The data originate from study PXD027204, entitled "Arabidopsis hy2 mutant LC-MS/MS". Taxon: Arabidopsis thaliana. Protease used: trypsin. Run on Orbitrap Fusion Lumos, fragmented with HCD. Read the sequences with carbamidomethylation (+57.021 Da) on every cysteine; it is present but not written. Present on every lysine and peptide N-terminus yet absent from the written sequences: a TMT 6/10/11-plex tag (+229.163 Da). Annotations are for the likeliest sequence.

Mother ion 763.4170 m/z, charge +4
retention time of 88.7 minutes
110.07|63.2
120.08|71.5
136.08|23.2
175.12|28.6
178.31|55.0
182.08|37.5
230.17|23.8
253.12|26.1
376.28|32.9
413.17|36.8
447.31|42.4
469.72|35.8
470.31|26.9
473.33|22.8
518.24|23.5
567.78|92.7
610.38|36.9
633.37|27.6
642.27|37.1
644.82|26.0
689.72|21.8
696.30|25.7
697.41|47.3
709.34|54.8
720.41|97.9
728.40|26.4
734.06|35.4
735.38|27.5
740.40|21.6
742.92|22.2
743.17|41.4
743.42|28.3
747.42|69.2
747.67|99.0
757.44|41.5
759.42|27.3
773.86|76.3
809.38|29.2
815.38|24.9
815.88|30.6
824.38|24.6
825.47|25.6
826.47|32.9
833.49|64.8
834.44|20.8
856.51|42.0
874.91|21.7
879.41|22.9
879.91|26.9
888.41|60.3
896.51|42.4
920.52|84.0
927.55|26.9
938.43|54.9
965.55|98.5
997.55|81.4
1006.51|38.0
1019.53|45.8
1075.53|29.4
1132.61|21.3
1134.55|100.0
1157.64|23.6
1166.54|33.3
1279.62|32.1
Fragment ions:
* 175.12 = y1 +R
* 470.31 = y4 +PVV
* 633.37 = y5 +Y
* 720.41 = y6 +S
* 833.49 = y7 +I
* 920.52 = y8 +S
* 826.47 = b12^2
* 997.55 = b16^2
* 747.42 = p-CH4SO^4
* 110.07 = immonium H
* 136.08 = immonium Y
* 230.17 = cleaved tag
* 747.67 = p-CH4SO^4 isotope
Candidates: {"LVM[Oxidation]EEEPLRPLVIGGDHSISYPVVR": "low, 60%", "LVM[Oxidation]EEEPLRPLVLGGDHSISYPVVR": "very low, 30%"}
Neutral mass: 3049.639 Da